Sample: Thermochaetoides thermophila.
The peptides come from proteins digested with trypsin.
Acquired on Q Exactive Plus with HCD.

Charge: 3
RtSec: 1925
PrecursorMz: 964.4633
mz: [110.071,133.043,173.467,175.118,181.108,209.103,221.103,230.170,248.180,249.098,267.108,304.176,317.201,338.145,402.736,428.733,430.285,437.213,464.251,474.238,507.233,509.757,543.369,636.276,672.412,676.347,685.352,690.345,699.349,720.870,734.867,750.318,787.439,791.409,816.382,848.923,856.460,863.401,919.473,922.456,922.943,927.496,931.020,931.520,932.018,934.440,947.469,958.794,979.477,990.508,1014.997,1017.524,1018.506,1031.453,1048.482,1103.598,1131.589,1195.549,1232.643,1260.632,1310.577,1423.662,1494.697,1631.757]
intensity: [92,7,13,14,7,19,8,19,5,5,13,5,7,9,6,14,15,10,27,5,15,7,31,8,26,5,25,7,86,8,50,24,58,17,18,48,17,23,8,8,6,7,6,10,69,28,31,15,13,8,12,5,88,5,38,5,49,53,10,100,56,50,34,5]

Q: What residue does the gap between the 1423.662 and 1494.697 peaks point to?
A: Gap of 71.035 observed, consistent with residue mass 71.037 for alanine (A).

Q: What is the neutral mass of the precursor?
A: The neutral mass is 2890.368 Da, from (m/z − 1.00728) × 3.

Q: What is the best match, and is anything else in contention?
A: (tmt)-SLIEDC(cam)ALEHALDFNALNEC(cam)ATR, 0.99

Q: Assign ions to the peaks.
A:
y1	175.118
y4	507.233
y5	636.276
y6	750.318
y7	863.401
y8	934.440
y9	1048.482
y10	1195.549
y11	1310.577
y12	1423.662
y13	1494.697
y14	1631.757
y14++	816.382
b1	317.201
b2	430.285
b3	543.369
b4	672.412
b5	787.439
b6	947.469
b7	1018.506
b8	1131.589
b9	1260.632
b10++	699.349
b11++	734.867
b12++	791.409
b13++	848.923
b14++	922.456
b15++	979.477
b16++	1014.997
y9-NH3	1031.453
b10-H2O++	690.345
a6	919.473
a7	990.508
a8	1103.598
a9	1232.643
p-NH3+++	958.794
HA-CO internal	181.108
HA internal	209.103
EH-H2O internal	249.098
EH internal	267.108
EHA internal	338.145
HALD internal	437.213
imm H	110.071
imm C(cam)	133.043
tag ion	230.170

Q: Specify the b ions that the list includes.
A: b1, b2, b3, b4, b5, b6, b7, b8, b9, b10, b11, b12, b13, b14, b15 and b16.

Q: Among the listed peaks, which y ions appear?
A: y1, y4, y5, y6, y7, y8, y9, y10, y11, y12, y13 and y14.

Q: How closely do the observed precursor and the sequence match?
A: m/z (calc) = 964.4670; error = -3.9 ppm.

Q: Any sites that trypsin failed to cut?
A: Count: 0.